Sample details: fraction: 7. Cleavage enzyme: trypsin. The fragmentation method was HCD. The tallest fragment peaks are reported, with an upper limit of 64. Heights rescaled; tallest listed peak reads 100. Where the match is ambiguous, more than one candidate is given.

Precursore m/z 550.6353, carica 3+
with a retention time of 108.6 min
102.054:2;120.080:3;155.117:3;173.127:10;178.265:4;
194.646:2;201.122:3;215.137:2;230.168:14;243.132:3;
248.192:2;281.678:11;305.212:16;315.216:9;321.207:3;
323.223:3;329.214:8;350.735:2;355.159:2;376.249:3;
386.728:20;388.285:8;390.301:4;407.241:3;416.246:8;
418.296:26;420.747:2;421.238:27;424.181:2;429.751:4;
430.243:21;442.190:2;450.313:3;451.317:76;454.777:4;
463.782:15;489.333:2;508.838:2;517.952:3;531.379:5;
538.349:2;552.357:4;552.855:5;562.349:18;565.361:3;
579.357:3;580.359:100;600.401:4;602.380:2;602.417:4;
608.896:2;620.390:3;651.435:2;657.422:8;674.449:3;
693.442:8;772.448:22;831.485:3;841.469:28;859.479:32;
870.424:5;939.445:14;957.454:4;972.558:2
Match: [+304.2071]-LLS[+79.9663]GDSIEK[+304.2071] - high
Mods: a TMTpro tag on the N-terminus, phosphorylation on S3 and a TMTpro tag on K9
Formula: C57[13C]14H123N12[15N]4O25P
Theoretical neutral mass: 1648.8934 Da
Bond coverage: 6 of 8
Residues the ladder does not order: S3-D5
Matched peaks: immonium E (102.054), internal SI-CO (173.127), internal SI (201.122), internal IE-CO (215.137), internal IE (243.132), y2-H2O++ (281.678), whole tag (305.212), a1+ (390.301), b1+ (418.296), y1+ (451.317), b2+ (531.379), y2-H2O+ (562.349), y2+ (580.359), b3-H3PO4+ (600.401), b4-H3PO4+ (657.422), y3+ (693.442), b5-H3PO4+ (772.448), b6-H3PO4+ (859.479), b5+ (870.424), b6-H2O+ (939.445), b6+ (957.454), b7-H3PO4+ (972.558)